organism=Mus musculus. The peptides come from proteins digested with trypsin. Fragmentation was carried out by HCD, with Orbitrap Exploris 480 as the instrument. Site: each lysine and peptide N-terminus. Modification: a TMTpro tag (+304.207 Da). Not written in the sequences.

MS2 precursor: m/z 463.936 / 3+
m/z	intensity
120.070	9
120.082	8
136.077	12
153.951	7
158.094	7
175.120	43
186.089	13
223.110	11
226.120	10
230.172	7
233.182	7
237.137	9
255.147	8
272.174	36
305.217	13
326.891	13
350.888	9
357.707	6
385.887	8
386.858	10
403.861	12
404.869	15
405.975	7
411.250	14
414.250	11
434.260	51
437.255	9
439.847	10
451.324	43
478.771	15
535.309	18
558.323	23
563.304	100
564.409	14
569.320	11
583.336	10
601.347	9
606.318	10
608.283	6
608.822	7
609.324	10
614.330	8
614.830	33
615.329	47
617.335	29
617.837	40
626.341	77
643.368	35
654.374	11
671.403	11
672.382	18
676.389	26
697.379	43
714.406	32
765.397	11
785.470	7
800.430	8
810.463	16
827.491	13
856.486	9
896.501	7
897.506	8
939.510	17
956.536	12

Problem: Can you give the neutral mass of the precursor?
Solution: 1388.786 Da, obtained as 3 × (m/z − 1.00728).

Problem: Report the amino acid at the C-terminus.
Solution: That is arginine (R).

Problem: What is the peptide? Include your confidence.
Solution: {"EELAGGTRPR": "99%"}

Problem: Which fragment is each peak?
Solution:
158.094  y1-NH3+
175.120  y1+
186.089  int(AGG)
255.147  y2-NH3+
272.174  y2+
305.217  cleaved tag
357.707  y7++
411.250  y3-NH3+
414.250  y8++
434.260  b1+
478.771  y9++
535.309  a2+
563.304  b2+
569.320  y5-NH3+
626.341  y6-NH3+
643.368  y6+
676.389  b3+
697.379  y7-NH3+
714.406  y7+
810.463  y8-NH3+
827.491  y8+
939.510  y9-NH3+
956.536  y9+